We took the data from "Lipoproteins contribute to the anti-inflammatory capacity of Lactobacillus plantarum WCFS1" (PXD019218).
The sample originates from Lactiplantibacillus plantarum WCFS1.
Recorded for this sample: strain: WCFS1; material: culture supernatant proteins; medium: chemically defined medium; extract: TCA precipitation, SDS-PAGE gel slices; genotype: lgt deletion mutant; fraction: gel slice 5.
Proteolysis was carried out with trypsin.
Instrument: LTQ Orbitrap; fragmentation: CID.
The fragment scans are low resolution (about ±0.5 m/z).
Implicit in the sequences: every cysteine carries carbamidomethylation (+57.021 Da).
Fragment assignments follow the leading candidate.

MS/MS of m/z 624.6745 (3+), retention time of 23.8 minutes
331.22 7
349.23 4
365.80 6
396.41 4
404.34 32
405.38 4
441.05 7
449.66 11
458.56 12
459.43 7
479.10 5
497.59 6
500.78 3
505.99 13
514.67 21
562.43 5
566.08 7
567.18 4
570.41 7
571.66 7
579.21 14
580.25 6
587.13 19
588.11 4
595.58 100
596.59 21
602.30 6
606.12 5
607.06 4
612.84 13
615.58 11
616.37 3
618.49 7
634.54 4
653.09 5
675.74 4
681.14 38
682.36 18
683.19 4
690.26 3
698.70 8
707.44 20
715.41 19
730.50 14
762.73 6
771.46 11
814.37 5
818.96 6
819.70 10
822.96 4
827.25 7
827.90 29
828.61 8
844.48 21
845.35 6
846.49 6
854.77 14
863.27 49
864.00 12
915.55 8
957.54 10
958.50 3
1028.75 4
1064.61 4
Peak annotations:
y3	331.22
y6	715.41
y7	844.48
y8	957.54
b5	602.30
b6	730.50
b8	915.55
b8++	458.56
b9++	514.67
b10++	579.21
b12++	707.44
b13++	771.46
b14++	827.90
b9-H2O++	505.99
y15++ or b15++	863.27
y7 isotope	845.35
y8 isotope	958.50
Assignment: FRINAQGQLEQQQLAK 0.99
Modifications: none; Calculated monoisotopic mass: 1871.0013 Da; Mass error: +0.2 ppm; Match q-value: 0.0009; Protein match: Extracellular protein (lp_2636, F9URD4); Taxon: Lactiplantibacillus plantarum; Measured neutral mass: 1871.002 Da; Stretches of unproven order: F1-A5, G7-Q8, A15-K16